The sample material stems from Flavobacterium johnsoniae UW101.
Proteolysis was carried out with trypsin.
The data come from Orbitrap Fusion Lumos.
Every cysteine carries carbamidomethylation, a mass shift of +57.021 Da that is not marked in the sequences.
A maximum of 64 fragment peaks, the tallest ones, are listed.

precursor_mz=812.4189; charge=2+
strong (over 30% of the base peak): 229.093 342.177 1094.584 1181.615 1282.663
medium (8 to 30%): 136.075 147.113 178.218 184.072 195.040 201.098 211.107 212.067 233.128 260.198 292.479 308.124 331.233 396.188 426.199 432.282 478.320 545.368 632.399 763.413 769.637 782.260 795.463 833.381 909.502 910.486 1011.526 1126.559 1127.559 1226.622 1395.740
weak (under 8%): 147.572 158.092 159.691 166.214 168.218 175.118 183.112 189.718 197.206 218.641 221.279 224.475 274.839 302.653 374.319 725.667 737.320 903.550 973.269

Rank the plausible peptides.
NNLTSGQNYSLTALK
P(correct): 0.99

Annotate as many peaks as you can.
  147.113 y1
  260.198 y2
  331.233 y3
  432.282 y4
  545.368 y5
  632.399 y6
  795.463 y7
  909.502 y8
  1094.584 y10
  1181.615 y11
  1282.663 y12
  1395.740 y13
  229.093 b2
  342.177 b3
  212.067 b2-17
  426.199 b4-17
  201.098 a2
  136.075 immonium Y

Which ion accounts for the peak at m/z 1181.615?
Peak at m/z 1181.615, assigned y11: the last 11 residues (SGQNYSLTALK), charge 1+.